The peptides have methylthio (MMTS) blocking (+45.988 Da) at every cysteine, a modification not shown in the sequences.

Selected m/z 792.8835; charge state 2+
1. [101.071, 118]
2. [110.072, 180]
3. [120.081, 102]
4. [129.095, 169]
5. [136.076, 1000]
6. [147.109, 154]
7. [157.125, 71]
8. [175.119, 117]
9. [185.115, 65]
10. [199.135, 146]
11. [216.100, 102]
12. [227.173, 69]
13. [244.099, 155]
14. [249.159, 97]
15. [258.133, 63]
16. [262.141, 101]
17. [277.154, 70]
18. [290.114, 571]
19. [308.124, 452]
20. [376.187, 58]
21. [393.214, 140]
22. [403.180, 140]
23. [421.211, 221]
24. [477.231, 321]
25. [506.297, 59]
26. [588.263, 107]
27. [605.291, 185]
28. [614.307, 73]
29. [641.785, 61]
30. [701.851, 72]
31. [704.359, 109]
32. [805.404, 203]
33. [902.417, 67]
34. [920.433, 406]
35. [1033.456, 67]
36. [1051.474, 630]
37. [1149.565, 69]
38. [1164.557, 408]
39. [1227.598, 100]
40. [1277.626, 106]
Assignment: GSYLLMDTVQSQDK
Probability: 99%
Alternative assignments: none found
Modified residues: none | Precursor error: +1.5 ppm | Species: Gallus gallus | Observed mass: 1583.752 Da | Residues the ladder does not order: G1-Y3, S11-Q12, D13-K14
Assignments:
101.071  Imm-Q
136.076  Imm-Y
216.100  internal-QS
249.159  internal-YL-CO
262.141  y2
277.154  internal-YL
290.114  b3-H2O
308.124  b3
393.214  a4
421.211  b4
477.231  y4
588.263  y5-NH3
605.291  y5
704.359  y6
805.404  y7
902.417  y8-H2O
920.433  y8
1033.456  y9-H2O
1051.474  y9
1164.557  y10

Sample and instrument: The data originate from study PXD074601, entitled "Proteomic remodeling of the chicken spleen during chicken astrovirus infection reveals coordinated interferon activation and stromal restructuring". Organism: Gallus gallus. Sample details: strain: specific-pathogen-free White Leghorn; material: spleen; time: 4 days post-infection. Proteins were subjected to digestion with trypsin. Instrument: Q Exactive.